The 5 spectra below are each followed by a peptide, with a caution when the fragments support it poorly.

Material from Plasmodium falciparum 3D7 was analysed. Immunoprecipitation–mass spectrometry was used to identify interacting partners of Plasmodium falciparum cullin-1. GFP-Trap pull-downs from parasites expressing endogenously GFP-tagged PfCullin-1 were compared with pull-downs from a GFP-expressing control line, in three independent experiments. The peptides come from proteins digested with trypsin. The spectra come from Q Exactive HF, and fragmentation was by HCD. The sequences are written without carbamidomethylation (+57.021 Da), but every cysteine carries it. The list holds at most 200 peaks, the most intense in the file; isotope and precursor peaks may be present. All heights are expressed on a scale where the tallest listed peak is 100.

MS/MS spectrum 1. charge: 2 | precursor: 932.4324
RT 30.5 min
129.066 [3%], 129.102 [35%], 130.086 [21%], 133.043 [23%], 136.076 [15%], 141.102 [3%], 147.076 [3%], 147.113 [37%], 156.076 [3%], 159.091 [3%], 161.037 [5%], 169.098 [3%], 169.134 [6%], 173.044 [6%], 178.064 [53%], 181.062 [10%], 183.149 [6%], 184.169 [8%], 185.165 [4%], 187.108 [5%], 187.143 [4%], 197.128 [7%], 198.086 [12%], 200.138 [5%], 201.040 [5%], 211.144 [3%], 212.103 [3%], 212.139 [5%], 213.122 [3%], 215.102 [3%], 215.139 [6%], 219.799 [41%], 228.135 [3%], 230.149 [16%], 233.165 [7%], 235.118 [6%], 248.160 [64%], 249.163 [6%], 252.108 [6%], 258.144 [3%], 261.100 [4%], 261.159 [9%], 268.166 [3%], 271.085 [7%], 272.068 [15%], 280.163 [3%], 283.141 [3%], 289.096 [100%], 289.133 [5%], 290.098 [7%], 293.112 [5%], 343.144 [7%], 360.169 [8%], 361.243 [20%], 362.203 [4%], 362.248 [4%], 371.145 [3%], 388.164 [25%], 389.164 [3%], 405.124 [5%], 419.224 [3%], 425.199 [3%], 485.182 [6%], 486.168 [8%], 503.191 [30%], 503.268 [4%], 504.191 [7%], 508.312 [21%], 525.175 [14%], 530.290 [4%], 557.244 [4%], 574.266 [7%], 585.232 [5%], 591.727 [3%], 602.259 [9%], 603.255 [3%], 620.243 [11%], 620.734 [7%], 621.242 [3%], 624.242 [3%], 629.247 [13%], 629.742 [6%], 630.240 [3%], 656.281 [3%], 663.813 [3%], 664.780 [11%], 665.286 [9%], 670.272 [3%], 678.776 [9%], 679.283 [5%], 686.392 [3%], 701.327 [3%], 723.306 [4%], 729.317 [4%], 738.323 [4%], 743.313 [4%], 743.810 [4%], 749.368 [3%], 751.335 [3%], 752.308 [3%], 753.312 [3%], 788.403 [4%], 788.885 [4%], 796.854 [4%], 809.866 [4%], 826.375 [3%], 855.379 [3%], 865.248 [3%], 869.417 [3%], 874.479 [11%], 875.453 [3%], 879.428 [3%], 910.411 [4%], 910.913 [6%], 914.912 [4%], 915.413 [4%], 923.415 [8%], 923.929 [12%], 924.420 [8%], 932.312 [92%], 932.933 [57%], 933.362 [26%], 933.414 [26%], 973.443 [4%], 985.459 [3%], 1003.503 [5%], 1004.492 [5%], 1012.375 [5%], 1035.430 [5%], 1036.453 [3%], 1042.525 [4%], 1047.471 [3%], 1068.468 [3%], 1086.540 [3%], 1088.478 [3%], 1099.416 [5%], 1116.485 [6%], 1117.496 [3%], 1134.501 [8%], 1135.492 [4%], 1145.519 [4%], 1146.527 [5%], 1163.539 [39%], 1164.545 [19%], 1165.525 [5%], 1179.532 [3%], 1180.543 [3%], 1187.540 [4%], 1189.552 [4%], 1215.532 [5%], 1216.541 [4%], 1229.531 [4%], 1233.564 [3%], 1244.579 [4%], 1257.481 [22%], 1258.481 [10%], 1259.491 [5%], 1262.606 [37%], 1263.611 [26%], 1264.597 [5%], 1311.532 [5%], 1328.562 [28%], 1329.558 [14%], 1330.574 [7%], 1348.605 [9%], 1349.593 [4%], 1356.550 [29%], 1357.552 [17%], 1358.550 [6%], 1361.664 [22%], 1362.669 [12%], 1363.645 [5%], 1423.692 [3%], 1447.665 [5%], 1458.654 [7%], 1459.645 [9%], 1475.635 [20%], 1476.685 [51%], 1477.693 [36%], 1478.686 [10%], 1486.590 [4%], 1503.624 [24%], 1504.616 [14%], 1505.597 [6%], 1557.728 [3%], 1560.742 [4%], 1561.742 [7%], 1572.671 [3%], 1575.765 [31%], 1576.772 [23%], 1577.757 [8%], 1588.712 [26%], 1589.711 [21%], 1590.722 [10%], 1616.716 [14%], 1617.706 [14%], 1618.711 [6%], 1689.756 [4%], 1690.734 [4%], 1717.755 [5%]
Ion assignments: 147.113 is y1 +K, 248.160 is y2 +T, 361.243 is y3 +L, 508.312 is y4 +F, 1003.503 is y9, 1163.539 is y10 +C, 1262.606 is y11 +V, 1361.664 is y12 +V, 1575.765 is y14 +VD, 289.096 is b2 +CQ, 388.164 is b3 +V, 503.191 is b4 +D, 602.259 is b5 +V, 701.327 is b6 +V, 1012.375 is b8 +CE(+21.98), 1099.416 is b9 +S, 1257.481 is b11 +TG, 1356.550 is b12 +V, 1503.624 is b13 +F, 1616.716 is b14 +L, 1717.755 is b15 +T, 129.102 is y1-H2O, 130.086 is y1-NH3, 230.149 is y2-H2O, 1145.519 is y10-H2O, 271.085 is b2-H2O, 272.068 is b2-NH3, 485.182 is b4-H2O, 486.168 is b4-NH3, 585.232 is b5-NH3, 1486.590 is b13-NH3, 133.043 is a1, 261.100 is a2, 360.169 is a3, 574.266 is a5, 1328.562 is a12, 1588.712 is a14, 1689.756 is a15, 187.108 is internal-VD-CO, 187.143 is internal-LT-CO, 197.128 is internal-LT-H2O, 200.138 is internal-QV-CO, 215.102 is internal-VD, 215.139 is internal-LT, 228.135 is internal-QV, 233.165 is internal-FL-CO, 258.144 is internal-TGV, 261.159 is internal-FL, 249.163 is y2+i, 290.098 is b2+i, 362.248 is y3+i, 389.164 is b3+i, 504.191 is b4+i, 1146.527 is y10-H2O+i, 1164.545 is y10+i, 1258.481 is b11+i, 1259.491 is b11+2i, 1263.611 is y11+i, 1329.558 is a12+i, 1357.552 is b12+i, 1358.550 is b12+2i, 1362.669 is y12+i, 1504.616 is b13+i, 1576.772 is y14+i, 1589.711 is a14+i, 1590.722 is a14+2i, 1617.706 is b14+i, 1618.711 is b14+2i
Possible peptides:
1. CQVDVVCESTGVFLTK with a sodium ion in place of a proton (+21.982 Da); the site is not settled (confidence 90%)
Protein match: Glyceraldehyde-3-phosphate dehydrogenase (PF3D7_1462800, Q8IKK7)
Position in protein: 90-105
Species: Plasmodium falciparum

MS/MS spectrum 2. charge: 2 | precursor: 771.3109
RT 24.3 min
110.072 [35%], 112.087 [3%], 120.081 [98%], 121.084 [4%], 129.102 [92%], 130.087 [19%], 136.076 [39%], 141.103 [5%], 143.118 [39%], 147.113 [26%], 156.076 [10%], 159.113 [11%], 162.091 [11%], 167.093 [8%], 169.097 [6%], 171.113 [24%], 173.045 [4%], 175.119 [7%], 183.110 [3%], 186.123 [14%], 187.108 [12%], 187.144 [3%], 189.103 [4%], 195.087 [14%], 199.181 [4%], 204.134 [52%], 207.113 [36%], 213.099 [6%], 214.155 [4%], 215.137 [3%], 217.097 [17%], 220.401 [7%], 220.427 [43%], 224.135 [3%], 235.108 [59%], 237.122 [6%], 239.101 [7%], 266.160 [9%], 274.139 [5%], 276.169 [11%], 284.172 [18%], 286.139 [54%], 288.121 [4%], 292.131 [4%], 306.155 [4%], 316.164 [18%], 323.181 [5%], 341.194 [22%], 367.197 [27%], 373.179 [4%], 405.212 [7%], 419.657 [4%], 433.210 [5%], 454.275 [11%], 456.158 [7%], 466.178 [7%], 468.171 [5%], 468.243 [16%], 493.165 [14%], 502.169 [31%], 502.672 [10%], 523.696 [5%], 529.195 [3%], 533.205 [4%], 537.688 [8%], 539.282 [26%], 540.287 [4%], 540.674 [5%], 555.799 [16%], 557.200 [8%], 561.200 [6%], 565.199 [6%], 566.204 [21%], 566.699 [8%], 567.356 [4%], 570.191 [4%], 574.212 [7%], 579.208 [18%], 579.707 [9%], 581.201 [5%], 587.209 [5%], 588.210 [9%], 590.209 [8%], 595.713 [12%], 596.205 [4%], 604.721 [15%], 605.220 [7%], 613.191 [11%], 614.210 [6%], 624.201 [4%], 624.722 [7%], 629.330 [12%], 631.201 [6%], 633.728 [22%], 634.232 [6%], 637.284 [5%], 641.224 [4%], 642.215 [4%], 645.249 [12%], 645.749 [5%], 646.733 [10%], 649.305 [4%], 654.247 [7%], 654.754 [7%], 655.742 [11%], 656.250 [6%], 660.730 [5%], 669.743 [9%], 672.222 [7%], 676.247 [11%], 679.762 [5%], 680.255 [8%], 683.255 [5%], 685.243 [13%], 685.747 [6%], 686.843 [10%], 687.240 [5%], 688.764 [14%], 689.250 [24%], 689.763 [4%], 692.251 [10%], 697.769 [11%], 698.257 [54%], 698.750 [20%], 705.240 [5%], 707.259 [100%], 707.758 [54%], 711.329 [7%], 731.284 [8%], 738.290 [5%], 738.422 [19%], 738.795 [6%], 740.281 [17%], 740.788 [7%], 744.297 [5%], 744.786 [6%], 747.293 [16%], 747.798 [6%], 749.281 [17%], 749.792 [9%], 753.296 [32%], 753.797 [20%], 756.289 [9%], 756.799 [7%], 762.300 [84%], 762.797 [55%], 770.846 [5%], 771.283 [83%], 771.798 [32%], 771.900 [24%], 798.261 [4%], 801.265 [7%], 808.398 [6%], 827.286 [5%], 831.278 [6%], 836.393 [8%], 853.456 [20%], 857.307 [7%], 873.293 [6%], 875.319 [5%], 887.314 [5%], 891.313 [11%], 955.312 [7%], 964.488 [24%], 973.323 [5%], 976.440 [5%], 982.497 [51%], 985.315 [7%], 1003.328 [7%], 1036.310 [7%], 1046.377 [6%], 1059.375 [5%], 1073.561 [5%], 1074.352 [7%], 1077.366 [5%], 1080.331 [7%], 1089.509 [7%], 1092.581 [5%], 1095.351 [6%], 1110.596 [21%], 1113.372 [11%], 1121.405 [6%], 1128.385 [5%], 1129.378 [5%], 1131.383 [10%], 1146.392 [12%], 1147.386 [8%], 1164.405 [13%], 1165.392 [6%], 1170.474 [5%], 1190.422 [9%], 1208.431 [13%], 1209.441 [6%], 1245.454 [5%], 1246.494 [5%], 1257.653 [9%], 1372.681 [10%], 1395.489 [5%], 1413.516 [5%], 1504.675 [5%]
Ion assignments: 147.113 is y1 +K, 204.134 is y2 +G, 367.197 is y3 +Y, 468.243 is y4 +T, 539.282 is y5 +A, 711.329 is y7 +GD, 1121.405 is y11, 561.200 is y11²⁺, 1208.431 is y12 +S, 604.721 is y12²⁺, 697.769 is y14²⁺ +SV, 235.108 is b2 +FS, 831.278 is b8, 1003.328 is b10 +GD, 1395.489 is b14, 129.102 is y1-H2O, 130.087 is y1-NH3, 186.123 is y2-H2O, 187.108 is y2-NH3, 637.284 is y6-NH3, 1046.377 is y10-H2O, 523.696 is y10-H2O²⁺, 1190.422 is y12-H2O, 595.713 is y12-H2O²⁺, 596.205 is y12-NH3²⁺, 645.249 is y13-H2O²⁺, 688.764 is y14-H2O²⁺, 217.097 is b2-H2O, 316.164 is b3-H2O, 985.315 is b10-H2O, 207.113 is a2, 762.300 is parent-H2O²⁺, 274.139 is internal-SVS, 288.121 is internal-DAT, 120.081 is Imm-F, 136.076 is Imm-Y, 121.084 is Imm-F+i, 540.287 is y5+i, 605.220 is y12²⁺+i, 645.749 is y13-H2O²⁺+i, 762.797 is parent-H2O²⁺+i, 1209.441 is y12+i
Possible peptides:
1. FSVSGEGEGDATYGK + a potassium ion in place of a proton (+37.956 Da) (site open) (confidence 90%)
Protein match: Green fluorescent protein (GFP, P42212)
Position in protein: 27-41
Species: Aequorea victoria

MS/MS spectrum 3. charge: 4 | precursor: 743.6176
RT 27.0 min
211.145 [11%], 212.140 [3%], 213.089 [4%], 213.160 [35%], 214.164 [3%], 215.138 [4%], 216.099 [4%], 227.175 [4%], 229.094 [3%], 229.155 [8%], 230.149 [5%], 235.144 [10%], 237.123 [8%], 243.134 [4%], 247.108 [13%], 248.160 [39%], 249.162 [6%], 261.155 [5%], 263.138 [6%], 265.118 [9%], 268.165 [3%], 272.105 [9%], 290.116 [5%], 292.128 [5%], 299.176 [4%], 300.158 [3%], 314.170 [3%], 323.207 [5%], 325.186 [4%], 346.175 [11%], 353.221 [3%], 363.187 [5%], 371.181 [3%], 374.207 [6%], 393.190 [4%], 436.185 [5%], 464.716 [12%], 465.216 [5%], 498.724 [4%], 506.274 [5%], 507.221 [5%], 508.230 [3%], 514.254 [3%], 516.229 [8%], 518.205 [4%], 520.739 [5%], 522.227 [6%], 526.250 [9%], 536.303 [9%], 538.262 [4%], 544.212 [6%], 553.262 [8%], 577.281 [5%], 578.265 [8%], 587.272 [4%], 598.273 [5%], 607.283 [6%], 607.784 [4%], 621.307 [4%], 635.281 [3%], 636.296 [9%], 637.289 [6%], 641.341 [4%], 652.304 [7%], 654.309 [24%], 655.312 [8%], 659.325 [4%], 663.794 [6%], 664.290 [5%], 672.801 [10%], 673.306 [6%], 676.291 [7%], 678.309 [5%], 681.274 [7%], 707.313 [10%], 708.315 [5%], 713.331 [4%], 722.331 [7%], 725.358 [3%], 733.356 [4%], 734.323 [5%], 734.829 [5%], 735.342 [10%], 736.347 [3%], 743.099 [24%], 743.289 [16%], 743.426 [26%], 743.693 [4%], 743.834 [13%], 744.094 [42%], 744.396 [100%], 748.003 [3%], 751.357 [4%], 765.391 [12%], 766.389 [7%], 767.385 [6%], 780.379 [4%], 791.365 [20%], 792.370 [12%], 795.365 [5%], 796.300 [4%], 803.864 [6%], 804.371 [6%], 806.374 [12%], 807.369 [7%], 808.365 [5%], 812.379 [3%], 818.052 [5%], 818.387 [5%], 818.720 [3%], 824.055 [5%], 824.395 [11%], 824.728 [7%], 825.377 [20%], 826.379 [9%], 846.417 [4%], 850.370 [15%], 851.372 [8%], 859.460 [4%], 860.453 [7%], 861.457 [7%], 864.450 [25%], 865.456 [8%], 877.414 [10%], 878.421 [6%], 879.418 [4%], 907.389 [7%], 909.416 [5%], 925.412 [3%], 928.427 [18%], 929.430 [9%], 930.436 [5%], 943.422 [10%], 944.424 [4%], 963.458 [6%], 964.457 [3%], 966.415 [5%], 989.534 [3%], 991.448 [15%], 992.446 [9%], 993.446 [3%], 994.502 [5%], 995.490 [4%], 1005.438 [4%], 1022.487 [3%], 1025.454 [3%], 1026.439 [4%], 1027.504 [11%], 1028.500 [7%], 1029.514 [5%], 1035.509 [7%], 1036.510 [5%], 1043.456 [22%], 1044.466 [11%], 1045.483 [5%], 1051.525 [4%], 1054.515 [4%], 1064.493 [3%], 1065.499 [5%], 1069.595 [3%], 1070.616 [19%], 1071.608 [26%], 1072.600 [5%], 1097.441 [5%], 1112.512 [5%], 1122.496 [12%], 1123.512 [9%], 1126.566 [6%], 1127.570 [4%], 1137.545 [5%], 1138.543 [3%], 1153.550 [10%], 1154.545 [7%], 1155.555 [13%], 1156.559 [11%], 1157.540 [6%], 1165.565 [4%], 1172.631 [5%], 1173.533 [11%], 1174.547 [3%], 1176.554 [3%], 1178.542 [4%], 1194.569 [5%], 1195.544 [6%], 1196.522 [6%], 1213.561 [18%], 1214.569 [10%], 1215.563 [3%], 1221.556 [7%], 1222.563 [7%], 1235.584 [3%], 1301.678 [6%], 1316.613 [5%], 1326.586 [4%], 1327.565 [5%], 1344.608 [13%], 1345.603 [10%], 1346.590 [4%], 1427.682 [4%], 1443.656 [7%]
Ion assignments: 248.160 is y2 +TK, 363.187 is y3 +D, 526.250 is y4 +Y, 654.309 is y5 +Q, 791.365 is y6 +H, 928.427 is y7 +H, 464.716 is y7²⁺, 1043.456 is y8 +N(+0.98), 522.227 is y8²⁺, 1213.561 is y10 +GI, 607.283 is y10²⁺, 1344.608 is y11 +M, 672.801 is y11²⁺, 1443.656 is y12 +V, 722.331 is y12²⁺, 803.864 is y13²⁺ +Y, 678.309 is y17³⁺, 1235.584 is y21²⁺, 824.055 is y21³⁺, 213.160 is b2 +VI, 1054.515 is b10, 1155.555 is b11 +T, 230.149 is y2-H2O, 636.296 is y5-H2O, 637.289 is y5-NH3, 1025.454 is y8-H2O, 1026.439 is y8-NH3, 1195.544 is y10-H2O, 1196.522 is y10-NH3, 598.273 is y10-H2O²⁺, 1326.586 is y11-H2O, 1327.565 is y11-NH3, 663.794 is y11-H2O²⁺, 713.331 is y12-H2O²⁺, 795.365 is y13-NH3²⁺, 1065.499 is y18-H2O²⁺, 1178.542 is y20-NH3²⁺, 1427.682 is y25-H2O²⁺, 1137.545 is b11-H2O, 1127.570 is a11, 272.105 is internal-MSA-H2O, 290.116 is internal-MSA, 323.207 is internal-PPK, 374.207 is internal-PIY, 544.212 is internal-HQYD, 553.262 is internal-PPKDD, 214.164 is b2+i, 249.162 is y2+i, 465.216 is y7²⁺+i, 607.784 is y10²⁺+i, 655.312 is y5+i, 664.290 is y11-H2O²⁺+i, 673.306 is y11²⁺+i, 792.370 is y6+i, 804.371 is y13²⁺+i, 824.395 is y21³⁺+i, 824.728 is y21³⁺+2i, 929.430 is y7+i, 930.436 is y7+2i, 1044.466 is y8+i, 1138.543 is b11-H2O+i, 1156.559 is b11+i, 1214.569 is y10+i, 1215.563 is y10+2i, 1345.603 is y11+i
Possible peptides:
1. VIMSAPPKDDTPIYVMGIN(+0.98)HHQYDTK (confidence 99%)
Mods: deamidation on N19
Elemental formula: C132H203N33O41S2
Theoretical neutral mass: 2970.4256 Da
Cleavages seen: 16 of 25
Protein match: Glyceraldehyde-3-phosphate dehydrogenase (PF3D7_1462800, Q8IKK7)
Position in protein: 119-144
Species: Plasmodium falciparum

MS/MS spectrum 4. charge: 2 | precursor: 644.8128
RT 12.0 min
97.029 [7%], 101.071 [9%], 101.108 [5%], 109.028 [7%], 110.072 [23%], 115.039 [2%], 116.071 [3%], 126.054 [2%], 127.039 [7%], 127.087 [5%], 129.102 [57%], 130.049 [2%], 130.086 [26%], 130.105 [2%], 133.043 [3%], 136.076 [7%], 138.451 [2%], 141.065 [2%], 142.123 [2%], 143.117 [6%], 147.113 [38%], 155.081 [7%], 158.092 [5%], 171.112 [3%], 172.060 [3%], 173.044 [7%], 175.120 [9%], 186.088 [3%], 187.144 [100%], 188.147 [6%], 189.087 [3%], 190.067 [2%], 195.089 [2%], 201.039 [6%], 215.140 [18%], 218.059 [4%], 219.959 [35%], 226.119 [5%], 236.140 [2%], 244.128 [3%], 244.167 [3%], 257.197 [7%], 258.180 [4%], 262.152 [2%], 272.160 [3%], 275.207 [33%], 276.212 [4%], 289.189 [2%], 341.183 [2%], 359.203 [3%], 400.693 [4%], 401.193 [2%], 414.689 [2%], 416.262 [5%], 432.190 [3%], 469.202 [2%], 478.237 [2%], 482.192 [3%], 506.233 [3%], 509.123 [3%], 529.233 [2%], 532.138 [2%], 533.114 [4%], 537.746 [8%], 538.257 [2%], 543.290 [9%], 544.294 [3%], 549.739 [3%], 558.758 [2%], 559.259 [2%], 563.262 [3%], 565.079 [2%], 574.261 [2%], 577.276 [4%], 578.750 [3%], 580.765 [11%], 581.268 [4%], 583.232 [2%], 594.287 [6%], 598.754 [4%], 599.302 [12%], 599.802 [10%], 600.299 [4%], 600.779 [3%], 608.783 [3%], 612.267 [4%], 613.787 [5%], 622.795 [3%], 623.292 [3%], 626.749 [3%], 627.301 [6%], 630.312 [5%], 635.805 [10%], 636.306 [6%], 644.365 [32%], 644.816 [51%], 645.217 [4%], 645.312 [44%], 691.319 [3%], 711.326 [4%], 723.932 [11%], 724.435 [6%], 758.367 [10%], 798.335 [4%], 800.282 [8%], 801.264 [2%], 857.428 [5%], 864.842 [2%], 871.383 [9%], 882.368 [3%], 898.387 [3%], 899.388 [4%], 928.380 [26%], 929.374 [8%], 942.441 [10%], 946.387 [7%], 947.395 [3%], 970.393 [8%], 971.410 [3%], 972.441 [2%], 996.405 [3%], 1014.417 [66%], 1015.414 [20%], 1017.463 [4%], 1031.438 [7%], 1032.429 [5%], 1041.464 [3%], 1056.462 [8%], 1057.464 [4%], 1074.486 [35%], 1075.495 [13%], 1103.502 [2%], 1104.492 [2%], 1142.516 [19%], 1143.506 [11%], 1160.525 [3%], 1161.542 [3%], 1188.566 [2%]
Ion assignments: no ion series assigned
Possible peptides: unidentified

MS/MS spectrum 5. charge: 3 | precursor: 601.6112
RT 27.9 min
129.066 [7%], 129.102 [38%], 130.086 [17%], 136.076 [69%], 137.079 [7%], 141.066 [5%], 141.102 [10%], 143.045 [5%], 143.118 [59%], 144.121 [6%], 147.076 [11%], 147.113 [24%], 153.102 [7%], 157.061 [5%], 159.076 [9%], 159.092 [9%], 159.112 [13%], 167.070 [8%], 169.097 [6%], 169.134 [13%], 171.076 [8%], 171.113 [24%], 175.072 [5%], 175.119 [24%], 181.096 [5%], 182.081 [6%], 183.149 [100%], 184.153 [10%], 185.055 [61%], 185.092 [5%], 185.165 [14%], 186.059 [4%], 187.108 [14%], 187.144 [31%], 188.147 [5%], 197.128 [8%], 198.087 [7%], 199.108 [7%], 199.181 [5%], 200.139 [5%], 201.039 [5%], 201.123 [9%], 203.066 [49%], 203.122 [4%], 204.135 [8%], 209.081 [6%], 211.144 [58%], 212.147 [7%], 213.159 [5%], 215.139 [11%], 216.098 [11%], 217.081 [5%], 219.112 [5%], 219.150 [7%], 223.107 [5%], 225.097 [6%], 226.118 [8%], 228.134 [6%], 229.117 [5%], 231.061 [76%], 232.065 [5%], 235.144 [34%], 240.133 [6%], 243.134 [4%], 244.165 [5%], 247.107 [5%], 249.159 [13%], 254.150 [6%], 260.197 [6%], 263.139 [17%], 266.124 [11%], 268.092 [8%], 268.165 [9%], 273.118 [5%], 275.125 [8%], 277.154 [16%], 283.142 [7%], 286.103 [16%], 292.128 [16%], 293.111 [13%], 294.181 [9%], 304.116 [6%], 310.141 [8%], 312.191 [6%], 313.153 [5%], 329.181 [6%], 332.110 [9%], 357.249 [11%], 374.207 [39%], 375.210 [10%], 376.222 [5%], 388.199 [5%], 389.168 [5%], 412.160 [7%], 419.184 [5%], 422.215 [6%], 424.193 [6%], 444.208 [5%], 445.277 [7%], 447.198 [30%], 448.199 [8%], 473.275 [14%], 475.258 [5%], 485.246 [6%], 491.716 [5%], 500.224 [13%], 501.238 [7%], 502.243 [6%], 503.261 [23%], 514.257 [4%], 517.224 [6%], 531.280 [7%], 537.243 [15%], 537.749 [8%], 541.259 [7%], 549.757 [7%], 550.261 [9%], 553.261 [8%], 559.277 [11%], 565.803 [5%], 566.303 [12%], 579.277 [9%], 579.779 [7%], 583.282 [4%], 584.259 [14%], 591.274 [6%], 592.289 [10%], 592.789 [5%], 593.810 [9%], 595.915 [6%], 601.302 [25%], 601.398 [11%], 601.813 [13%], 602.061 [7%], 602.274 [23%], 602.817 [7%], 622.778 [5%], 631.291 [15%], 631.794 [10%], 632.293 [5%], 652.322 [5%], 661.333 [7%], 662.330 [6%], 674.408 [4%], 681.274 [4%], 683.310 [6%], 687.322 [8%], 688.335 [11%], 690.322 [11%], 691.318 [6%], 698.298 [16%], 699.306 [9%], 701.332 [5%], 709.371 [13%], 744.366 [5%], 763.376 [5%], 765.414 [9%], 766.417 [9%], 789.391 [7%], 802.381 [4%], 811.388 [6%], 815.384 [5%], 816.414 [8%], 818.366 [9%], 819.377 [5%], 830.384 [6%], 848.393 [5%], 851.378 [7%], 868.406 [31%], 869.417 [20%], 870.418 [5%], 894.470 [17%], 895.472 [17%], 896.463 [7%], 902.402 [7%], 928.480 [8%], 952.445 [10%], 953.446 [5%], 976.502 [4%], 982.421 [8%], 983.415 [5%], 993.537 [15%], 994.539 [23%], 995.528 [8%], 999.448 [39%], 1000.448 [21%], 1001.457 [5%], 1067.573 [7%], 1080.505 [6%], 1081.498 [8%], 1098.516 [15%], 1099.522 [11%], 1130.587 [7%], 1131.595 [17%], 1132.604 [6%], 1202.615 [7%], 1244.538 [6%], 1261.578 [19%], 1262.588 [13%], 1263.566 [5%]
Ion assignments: 182.081 is y1 +Y, 310.141 is y2 +Q, 447.198 is y3 +H, 584.259 is y4 +H, 698.298 is y5 +N, 811.388 is y6 +I, 868.406 is y7 +G, 999.448 is y8 +M, 500.224 is y8²⁺, 1098.516 is y9 +V, 549.757 is y9²⁺, 1261.578 is y10 +Y, 631.291 is y10²⁺, 231.061 is b2 +DD, 332.110 is b3 +T, 292.128 is y2-H2O, 293.111 is y2-NH3, 681.274 is y5-NH3, 851.378 is y7-NH3, 982.421 is y8-NH3, 491.716 is y8-NH3²⁺, 1081.498 is y9-NH3, 1244.538 is y10-NH3, 622.778 is y10-NH3²⁺, 802.381 is b14-H2O²⁺, 203.066 is a2, 304.116 is a3, 294.181 is internal-TPI-H2O, 312.191 is internal-TPI, 374.207 is internal-PIY, 376.222 is internal-IYV, 389.168 is internal-NHH, 422.215 is internal-GINH, 473.275 is internal-PIYV, 475.258 is internal-TPIY, 517.224 is internal-NHHQ, 661.333 is internal-PIYVMG, 136.076 is Imm-Y, 137.079 is Imm-Y+i, 232.065 is b2+i, 375.210 is internal-PIY+i, 448.199 is y3+i, 550.261 is y9²⁺+i, 631.794 is y10²⁺+i, 632.293 is y10²⁺+2i, 662.330 is internal-PIYVMG+i, 699.306 is y5+i, 983.415 is y8-NH3+i, 1000.448 is y8+i, 1001.457 is y8+2i, 1099.522 is y9+i, 1262.588 is y10+i
Possible peptides:
1. DDTPIYVMGINHHQY (confidence 99%)
Mods: none
Elemental formula: C80H115N21O25S
Theoretical neutral mass: 1801.8094 Da
Cleavages seen: 12 of 14
Protein match: Glyceraldehyde-3-phosphate dehydrogenase (PF3D7_1462800, Q8IKK7)
Position in protein: 127-141
Species: Plasmodium falciparum